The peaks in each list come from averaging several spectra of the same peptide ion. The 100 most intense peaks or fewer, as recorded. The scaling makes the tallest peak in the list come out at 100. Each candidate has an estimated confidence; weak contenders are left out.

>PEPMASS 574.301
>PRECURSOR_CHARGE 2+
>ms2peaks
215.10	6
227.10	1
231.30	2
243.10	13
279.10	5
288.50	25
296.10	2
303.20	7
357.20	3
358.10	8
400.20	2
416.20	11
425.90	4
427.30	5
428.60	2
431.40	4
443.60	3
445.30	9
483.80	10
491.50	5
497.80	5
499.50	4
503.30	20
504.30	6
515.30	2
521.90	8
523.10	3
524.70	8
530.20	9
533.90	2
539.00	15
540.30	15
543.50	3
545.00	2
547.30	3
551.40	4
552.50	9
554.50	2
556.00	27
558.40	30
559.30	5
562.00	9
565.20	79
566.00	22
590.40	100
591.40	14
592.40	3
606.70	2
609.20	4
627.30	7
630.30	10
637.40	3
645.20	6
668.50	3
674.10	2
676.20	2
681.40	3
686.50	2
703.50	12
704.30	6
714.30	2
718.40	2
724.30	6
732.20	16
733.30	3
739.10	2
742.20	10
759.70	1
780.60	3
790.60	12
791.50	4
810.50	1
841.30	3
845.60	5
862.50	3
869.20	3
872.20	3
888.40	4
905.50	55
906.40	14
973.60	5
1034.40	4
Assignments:
303.20,y2 +QR
416.20,y3 +L
503.30,y4 +S
590.40,y5 +S
703.50,y6 +I
790.60,y7 +S
905.50,y8 +D
243.10,b2 +LE
358.10,b3 +D
445.30,b4 +S
558.40,b5 +I
732.20,b7 +SS
845.60,b8 +L
973.60,b9 +Q
686.50,y6-NH3
888.40,y8-NH3
427.30,b4-H2O
540.30,b5-H2O
627.30,b6-H2O
215.10,a2
565.20,p-H2O(2+)
504.30,y4 isotope
559.30,b5 isotope
591.40,y5 isotope
733.30,b7 isotope
791.50,y7 isotope
906.40,y8 isotope
Potential peptides:
1. LEDSISSLQR [0.99]
Molecular formula: C47H82N14O19; Matched intensity: 62%; Source protein: DASH complex subunit spc19 (spc19, Q50HP3); Protein's organism: Schizosaccharomyces pombe

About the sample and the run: In terms of species, the sample is from Schizosaccharomyces pombe. Frag. method: CID. Fragment tolerance: 0.5 m/z.